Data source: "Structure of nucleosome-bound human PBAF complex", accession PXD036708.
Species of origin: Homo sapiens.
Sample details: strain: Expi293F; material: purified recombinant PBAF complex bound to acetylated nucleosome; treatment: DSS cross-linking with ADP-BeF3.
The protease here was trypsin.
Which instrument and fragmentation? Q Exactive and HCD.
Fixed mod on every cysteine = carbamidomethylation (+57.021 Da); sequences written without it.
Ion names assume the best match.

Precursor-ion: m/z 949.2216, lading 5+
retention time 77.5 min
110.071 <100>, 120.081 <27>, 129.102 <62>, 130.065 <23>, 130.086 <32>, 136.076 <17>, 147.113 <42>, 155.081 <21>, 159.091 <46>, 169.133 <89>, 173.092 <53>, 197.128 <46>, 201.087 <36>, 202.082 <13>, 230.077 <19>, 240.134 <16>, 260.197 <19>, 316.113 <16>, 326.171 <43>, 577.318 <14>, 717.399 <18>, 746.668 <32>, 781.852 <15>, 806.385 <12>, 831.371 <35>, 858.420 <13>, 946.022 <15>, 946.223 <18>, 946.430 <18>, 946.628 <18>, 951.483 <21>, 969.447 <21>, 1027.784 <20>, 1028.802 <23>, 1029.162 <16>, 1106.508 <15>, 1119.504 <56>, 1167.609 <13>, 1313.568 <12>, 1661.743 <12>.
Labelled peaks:
147.11  y1 +K
260.20  y2 +L
577.32  y4 +MW
806.39  y6 +ND
969.45  y7 +Y
1106.51  y8 +H
1119.50  y17^2
746.67  y17^3
1027.78  y25^3
201.09  b2 +AE
316.11  b3 +D
781.85  b13^2
129.10  y1-H2O
130.09  y1-NH3
173.09  a2
155.08  int PG
169.13  int VP-CO
197.13  int VP
202.08  int SN
230.08  int DN
326.17  int PVE
110.07  imm H
120.08  imm F
136.08  imm Y
159.09  imm W
Proposed sequence: AEDNFNLEKEKEDVPVEMSNGEPGCHYFEQLHYNDMWLK, 90%
Modifications: only the fixed ones
Molecular formula: C208H301N53O69S3
Calculated monoisotopic mass: 4741.0836 Da
Error: -2.5 ppm
Matched intensity: 76%
Bonds covered: 11 of 38
From protein: Protein polybromo-1 (PBRM1, Q86U86)
Residues: 1121-1159
Organism: Homo sapiens
Residues the ladder does not order: A1-E2, N4-D13, P15-E22, P23-L31, N34-D35, M36-W37